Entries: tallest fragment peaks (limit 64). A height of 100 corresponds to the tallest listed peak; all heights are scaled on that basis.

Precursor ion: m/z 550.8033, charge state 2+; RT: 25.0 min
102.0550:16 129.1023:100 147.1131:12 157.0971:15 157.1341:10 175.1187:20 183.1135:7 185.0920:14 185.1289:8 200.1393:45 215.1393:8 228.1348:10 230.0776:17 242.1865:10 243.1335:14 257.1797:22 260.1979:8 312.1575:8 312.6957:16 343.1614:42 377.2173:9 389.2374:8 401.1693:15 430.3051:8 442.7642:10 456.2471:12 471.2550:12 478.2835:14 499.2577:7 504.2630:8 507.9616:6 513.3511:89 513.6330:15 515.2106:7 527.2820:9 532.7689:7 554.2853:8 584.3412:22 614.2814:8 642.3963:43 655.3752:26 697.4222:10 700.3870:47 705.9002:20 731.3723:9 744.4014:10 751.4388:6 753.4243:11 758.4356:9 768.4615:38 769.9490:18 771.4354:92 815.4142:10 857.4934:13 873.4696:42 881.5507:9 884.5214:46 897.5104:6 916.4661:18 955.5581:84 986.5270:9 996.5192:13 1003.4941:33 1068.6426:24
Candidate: NLDDNVAVLK
Est. probability: 90%
Modifications: none
Calculated mass: 1099.5873 Da
Matched intensity: 21%
Cleavages seen: 5 of 9
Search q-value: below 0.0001
Protein match: asparaginase (Celly_1825, F0RC14)
Position in protein: 213-222
Protein's organism: Cellulophaga lytica
Peak annotations:
m/z 147.1131: y1
m/z 260.1979: y2
m/z 430.3051: y4
m/z 758.4356: y7
m/z 873.4696: y8
m/z 228.1348: b2
m/z 343.1614: b3
m/z 129.1023: y1-H2O
m/z 200.1393: a2
Probably co-isolated: IKNDLIAIEEPIKR, 3+, precursor 551.33. Ions: y1 175.1187, b2 242.1865, b4 471.2550, y4 513.3511, b5 584.3412, y5 642.3963, b6 697.4222, b7 768.4615, y6 771.4354, b8 881.5507, y7 884.5214, y8 955.5581, y9 1068.6426

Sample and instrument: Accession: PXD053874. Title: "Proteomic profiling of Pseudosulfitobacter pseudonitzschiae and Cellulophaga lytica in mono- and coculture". The study covers Cellulophaga lytica and Pseudosulfitobacter pseudonitzschiae. Sample details: material: cells from agar colonies; medium: RMAR agar (1.2% agar). Digestion of the proteins employed trypsin. MS2 spectra: HCD, acquired on Orbitrap Exploris 480.